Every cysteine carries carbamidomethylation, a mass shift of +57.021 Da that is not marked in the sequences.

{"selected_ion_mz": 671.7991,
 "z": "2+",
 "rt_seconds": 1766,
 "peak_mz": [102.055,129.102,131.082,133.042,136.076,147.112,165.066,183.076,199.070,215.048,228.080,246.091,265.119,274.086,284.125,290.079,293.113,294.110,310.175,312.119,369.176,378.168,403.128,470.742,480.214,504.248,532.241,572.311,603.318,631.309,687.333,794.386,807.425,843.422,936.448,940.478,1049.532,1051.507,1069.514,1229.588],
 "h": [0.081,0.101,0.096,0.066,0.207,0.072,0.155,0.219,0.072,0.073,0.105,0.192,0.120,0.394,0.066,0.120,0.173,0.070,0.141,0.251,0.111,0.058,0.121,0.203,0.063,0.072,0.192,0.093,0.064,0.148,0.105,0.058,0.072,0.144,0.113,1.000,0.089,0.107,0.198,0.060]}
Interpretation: [Acetyl]-ACEPGVDYVYK
Certainty: very high
Also possible: nothing close
Calculated monoisotopic mass: 1341.5911 Da
Mass error: -5.5 ppm
Matched intensity: 67%
Bond coverage: 7 of 10
Protein: Complement C3 (C3, P01024)
Protein positions: 1536-1546
Neutral mass: 1341.584 Da
Explained peaks: imm. E 102.06 | y1-H2O 129.10 | imm. C(cam) 133.04 | imm. Y 136.08 | y1 147.11 | a2 246.09 | b2 274.09 | internal EPG 284.13 | internal CE 290.08 | y2 310.18 | internal PGVD 369.18 | internal VDY 378.17 | b3 403.13 | y8(2+) 470.74 | internal PGVDY 532.24 | y4 572.31 | internal PGVDYV 631.31 | y5 687.33 | y7 843.42 | y8 940.48 | y9-H2O 1051.51 | y9 1069.51

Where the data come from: Sample species: Homo sapiens. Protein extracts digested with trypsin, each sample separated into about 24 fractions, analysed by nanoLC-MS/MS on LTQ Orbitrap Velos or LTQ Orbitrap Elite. Proteolytic enzyme: trypsin. Acquired with HCD fragmentation.